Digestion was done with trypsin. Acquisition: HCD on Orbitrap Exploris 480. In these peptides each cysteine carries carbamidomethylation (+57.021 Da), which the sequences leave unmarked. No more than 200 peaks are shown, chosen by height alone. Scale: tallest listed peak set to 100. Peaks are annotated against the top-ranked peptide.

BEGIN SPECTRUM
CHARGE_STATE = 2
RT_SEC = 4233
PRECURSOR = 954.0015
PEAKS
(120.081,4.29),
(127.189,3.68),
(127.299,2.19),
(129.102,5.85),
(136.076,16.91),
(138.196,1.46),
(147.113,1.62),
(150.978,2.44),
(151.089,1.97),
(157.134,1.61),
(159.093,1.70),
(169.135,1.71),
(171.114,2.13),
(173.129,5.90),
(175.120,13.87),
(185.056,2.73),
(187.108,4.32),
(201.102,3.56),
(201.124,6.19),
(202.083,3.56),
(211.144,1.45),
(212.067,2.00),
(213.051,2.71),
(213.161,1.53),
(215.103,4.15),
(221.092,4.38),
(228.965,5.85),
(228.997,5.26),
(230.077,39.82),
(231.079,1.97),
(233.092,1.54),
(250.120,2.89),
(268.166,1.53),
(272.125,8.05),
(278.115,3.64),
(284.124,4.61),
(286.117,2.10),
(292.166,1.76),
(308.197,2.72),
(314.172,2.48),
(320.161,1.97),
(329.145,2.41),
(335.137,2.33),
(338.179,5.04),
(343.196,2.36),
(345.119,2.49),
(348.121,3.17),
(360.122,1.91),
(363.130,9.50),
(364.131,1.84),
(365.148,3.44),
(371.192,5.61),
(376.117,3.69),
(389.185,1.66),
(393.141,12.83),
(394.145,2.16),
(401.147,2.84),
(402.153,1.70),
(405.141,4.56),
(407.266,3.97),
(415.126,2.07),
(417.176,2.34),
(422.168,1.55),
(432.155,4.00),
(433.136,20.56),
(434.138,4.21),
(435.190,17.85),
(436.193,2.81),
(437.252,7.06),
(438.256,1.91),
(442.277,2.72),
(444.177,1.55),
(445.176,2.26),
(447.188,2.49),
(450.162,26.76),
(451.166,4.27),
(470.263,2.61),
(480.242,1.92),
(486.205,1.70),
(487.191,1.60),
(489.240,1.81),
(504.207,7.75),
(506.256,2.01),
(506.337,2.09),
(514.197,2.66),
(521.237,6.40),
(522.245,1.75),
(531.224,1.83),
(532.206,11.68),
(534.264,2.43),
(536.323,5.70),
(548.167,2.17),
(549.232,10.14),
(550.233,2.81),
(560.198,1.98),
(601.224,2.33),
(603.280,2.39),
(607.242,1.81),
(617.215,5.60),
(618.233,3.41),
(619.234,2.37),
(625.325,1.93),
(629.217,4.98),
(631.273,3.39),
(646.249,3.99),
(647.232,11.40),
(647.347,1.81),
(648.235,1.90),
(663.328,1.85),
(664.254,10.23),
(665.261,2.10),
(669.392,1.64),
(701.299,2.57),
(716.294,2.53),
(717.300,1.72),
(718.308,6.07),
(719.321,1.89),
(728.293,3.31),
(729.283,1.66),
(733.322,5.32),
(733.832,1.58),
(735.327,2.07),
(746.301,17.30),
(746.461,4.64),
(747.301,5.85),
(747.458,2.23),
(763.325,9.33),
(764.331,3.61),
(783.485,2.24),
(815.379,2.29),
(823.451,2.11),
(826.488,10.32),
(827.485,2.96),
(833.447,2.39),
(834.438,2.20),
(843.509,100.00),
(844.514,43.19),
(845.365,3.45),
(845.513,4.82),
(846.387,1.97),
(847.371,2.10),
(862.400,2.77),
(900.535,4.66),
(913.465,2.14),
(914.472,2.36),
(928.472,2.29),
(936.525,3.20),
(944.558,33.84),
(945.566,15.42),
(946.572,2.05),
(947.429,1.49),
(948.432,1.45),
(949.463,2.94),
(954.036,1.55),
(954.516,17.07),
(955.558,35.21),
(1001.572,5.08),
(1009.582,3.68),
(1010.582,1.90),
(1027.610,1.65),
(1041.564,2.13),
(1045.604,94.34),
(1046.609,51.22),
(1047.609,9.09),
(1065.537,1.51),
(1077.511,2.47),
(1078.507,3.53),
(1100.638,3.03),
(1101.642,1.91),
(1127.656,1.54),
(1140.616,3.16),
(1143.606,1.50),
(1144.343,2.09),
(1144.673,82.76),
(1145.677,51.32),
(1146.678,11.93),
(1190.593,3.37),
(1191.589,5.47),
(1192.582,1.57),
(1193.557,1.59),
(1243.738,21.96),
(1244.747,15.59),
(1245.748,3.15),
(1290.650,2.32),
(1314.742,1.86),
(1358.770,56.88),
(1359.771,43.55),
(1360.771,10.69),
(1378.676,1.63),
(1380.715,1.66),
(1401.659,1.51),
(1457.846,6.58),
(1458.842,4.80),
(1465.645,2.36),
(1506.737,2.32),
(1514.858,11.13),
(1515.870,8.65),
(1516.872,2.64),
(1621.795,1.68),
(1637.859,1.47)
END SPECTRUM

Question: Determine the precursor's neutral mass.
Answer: Neutral mass = 2 × (m/z − 1.00728) = 1905.988 Da.

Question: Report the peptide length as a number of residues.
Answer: It contains 17 residues.

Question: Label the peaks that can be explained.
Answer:
175.120 y1 +R
338.179 y2 +Y
437.252 y3 +V
536.323 y4 +V
746.461 y6 +PI
843.509 y7 +P
944.558 y8 +T
1045.604 y9 +T
1144.673 y10 +V
1243.738 y11 +V
1358.770 y12 +D
1457.846 y13 +V
1514.858 y14 +G
230.077 b2 +DN
393.141 b3 +Y
450.162 b4 +G
549.232 b5 +V
664.254 b6 +D
763.325 b7 +V
862.400 b8 +V
826.488 y7-NH3
1127.656 y10-NH3
212.067 b2-H2O
213.051 b2-NH3
376.117 b3-NH3
432.155 b4-H2O
433.136 b4-NH3
531.224 b5-H2O
532.206 b5-NH3
646.249 b6-H2O
647.232 b6-NH3
746.301 b7-NH3
845.365 b8-NH3
202.083 a2
365.148 a3
422.168 a4
521.237 a5
735.327 a7
173.129 internal VT-CO
187.108 internal VD-CO
201.124 internal VT
211.144 internal PI
213.161 internal IV
215.103 internal VD
221.092 internal YG
250.120 internal NY-CO
272.125 internal GVD
278.115 internal NY
308.197 internal PPI
314.172 internal VDV
320.161 internal YGV
335.137 internal NYG
371.192 internal GVDV
407.266 internal PPIV
435.190 internal YGVD
506.337 internal PPIVV
136.076 immonium Y
231.079 b2 M+1
394.145 b3 M+1
434.138 b4-NH3 M+1
436.193 internal YGVD M+1
438.256 y3 M+1
451.166 b4 M+1
522.245 a5 M+1
550.233 b5 M+1
648.235 b6-NH3 M+1
665.261 b6 M+1
747.301 b7-NH3 M+1
764.331 b7 M+1
827.485 y7-NH3 M+1
844.514 y7 M+1
845.513 y7 M+2
945.566 y8 M+1
946.572 y8 M+2
1046.609 y9 M+1
1047.609 y9 M+2
1145.677 y10 M+1
1146.678 y10 M+2
1244.747 y11 M+1
1245.748 y11 M+2
1359.771 y12 M+1
1360.771 y12 M+2
1458.842 y13 M+1
1515.870 y14 M+1
1516.872 y14 M+2

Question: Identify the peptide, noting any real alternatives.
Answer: DNYGVDVVTTPPIVVYR (confidence 0.98)

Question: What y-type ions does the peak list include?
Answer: y1, y2, y3, y4, y6, y7, y8, y9, y10, y11, y12, y13 and y14.